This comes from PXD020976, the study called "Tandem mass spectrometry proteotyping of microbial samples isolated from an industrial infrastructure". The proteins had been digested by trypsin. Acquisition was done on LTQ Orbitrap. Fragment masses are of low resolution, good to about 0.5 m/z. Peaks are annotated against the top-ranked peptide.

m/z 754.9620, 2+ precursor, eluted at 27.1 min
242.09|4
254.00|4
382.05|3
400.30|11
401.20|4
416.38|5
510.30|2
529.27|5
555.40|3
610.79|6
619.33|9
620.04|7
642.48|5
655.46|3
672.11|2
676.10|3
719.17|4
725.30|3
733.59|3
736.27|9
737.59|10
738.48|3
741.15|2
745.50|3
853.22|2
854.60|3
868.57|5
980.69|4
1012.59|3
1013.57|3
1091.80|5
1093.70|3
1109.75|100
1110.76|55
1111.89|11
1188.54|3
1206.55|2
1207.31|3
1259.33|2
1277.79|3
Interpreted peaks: y4 at 416.38; y5 at 529.27; y6 at 642.48; y8 at 854.60; y10 at 1012.59; y11 at 1109.75; y11^2+ at 555.40; y12^2+ at 619.33; y13^2+ at 676.10; b4 at 400.30; b7 at 655.46; b10 at 980.69; b11 at 1093.70; b13 at 1277.79; y7-H2O at 737.59; y11-H2O at 1091.80; b4 isotope at 401.20; y11 isotope at 1110.76
Ranked matches:
1. ASLQPGTVLILLAGR [near certain]
PTMs: none
Formula: C68H121N19O19
Explained intensity: 73%
Bonds covered: 9 of 14
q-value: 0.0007
Source protein: 60S ribosomal protein L6 (LEL_01689, A0A168KTT7)
Position in protein: 50-64
Observed mass: 1507.909 Da